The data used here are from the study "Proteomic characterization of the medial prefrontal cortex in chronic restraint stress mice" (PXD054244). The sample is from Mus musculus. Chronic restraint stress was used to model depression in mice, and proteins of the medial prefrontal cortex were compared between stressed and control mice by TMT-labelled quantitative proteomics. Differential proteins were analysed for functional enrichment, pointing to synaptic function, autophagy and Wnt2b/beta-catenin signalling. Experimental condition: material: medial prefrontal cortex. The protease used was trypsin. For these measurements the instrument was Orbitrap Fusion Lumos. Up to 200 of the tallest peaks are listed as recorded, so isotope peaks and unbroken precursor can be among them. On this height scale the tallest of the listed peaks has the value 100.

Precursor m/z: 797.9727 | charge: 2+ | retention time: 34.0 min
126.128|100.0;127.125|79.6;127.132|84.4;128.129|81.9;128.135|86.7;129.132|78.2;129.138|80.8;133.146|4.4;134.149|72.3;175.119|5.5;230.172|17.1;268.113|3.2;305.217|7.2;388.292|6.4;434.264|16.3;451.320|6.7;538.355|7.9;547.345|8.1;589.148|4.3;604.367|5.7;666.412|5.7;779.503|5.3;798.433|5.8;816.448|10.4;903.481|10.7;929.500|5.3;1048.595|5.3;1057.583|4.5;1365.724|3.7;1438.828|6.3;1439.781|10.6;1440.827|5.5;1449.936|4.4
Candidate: [+304.2071]-ELGPDLQSK[+304.2071], probability 0.99
Intensity explained: 89%
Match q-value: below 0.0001
Organism: Mus musculus
Peak identities:
126.128	tag reporter
127.125	tag reporter
127.132	tag reporter
128.129	tag reporter
128.135	tag reporter
129.132	tag reporter
129.138	tag reporter
133.146	tag reporter
134.149	tag reporter
305.217	whole tag
434.264	b1
451.320	y1
538.355	y2
547.345	b2
604.367	b3
666.412	y3
779.503	y4
816.448	b5
1048.595	y7
1057.583	b7